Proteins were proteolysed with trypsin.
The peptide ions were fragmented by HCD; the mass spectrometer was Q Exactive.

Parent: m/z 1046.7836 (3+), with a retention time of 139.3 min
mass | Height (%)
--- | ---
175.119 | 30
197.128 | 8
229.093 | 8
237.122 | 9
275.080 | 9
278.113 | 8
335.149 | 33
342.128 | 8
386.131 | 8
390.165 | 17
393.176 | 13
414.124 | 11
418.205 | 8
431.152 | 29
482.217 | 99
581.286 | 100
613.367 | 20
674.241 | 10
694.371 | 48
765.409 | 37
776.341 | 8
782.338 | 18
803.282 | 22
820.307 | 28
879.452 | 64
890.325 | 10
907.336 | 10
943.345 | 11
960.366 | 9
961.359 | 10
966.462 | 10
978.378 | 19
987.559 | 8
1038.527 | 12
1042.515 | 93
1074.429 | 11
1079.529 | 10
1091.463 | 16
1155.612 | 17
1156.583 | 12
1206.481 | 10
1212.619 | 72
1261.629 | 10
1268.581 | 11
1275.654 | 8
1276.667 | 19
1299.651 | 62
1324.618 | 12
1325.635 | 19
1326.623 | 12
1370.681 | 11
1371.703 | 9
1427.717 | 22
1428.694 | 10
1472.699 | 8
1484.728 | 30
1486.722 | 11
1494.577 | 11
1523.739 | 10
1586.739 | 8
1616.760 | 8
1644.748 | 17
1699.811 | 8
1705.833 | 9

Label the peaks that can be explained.
175.119: y1 +R, 335.149: y2 +C[+57.0215], 482.217: y3 +F, 581.286: y4 +V, 694.371: y5 +I, 765.409: y6 +A, 879.452: y7 +N, 1042.515: y8 +Y, 1212.619: y10 +GL, 1299.651: y11 +S, 1370.681: y12 +A, 1427.717: y13 +G, 1484.728: y14 +G, 1644.748: y15 +C[+57.0215], 431.152: b4, 820.307: b7 +PYE, 907.336: b8 +S, 978.378: b9 +A, 1091.463: b10 +L, 1206.481: b11 +D, 1494.577: b14 +C[+57.0215]GA, 414.124: b4-NH3, 674.241: b6-NH3, 803.282: b7-NH3, 890.325: b8-NH3, 960.366: b9-H2O, 961.359: b9-NH3, 1074.429: b10-NH3, 229.093: NN internal, 275.080: C[+57.0215]GG internal, 278.113: YN internal, 390.165: PYE internal

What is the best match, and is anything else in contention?
1. SDNNPYESALDC[+57.0215]GAC[+57.0215]GGASGLYNAIVFC[+57.0215]R	0.99

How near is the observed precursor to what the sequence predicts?
From the calculated m/z, 1046.7832, an error of +0.4 ppm follows.

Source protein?
Probable inorganic carbon transporter subunit DabA (dabA, O67026), residues 700 to 728.

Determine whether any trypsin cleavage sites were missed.
No missed sites.